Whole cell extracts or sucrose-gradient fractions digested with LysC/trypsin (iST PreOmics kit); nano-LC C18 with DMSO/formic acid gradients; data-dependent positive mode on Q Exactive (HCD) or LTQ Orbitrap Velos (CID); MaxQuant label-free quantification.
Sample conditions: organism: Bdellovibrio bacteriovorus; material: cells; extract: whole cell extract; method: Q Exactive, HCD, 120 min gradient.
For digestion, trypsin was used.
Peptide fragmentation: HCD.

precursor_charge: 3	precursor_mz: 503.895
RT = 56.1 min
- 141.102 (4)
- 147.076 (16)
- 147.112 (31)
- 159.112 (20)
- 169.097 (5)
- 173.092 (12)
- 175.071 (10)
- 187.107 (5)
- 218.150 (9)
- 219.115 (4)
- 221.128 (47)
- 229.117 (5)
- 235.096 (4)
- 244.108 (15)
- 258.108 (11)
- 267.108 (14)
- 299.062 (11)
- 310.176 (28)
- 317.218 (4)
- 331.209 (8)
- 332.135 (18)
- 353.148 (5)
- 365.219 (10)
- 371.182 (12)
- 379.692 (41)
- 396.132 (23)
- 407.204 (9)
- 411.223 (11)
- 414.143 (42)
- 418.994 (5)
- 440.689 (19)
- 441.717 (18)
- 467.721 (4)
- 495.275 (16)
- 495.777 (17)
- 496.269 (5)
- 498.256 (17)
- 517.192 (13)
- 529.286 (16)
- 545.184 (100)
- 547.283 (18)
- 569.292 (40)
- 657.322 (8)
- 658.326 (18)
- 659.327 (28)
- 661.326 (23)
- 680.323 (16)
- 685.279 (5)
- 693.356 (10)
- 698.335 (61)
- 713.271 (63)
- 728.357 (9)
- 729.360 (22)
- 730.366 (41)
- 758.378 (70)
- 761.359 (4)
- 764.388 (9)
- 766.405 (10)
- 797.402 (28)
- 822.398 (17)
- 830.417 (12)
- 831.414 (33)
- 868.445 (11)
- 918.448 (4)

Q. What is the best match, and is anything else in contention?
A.
- HEM(+15.99)MPAVEASTYK - 99%

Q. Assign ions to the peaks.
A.
141.102  internal PA-CO
147.076  y2-NH3++
147.112  y1+
169.097  internal PA
229.117  internal VE
267.108  b2+
310.176  y2+
396.132  b3-H2O+
411.223  y3+
414.143  b3+
498.256  y4+
517.192  a4+
545.184  b4+
569.292  y5+
680.323  y6-H2O+
685.279  a6+
698.335  y6+
713.271  b6+
797.402  y7+
868.445  y8+

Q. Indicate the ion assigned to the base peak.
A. What appears at m/z 545.184 is b4+, namely the first 4 residues (HEMM), charge 1+.

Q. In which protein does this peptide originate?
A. Uncharacterized protein (B9G79_08850, A0A1Z3NDB6, Bdellovibrio bacteriovorus), residues 75 to 87.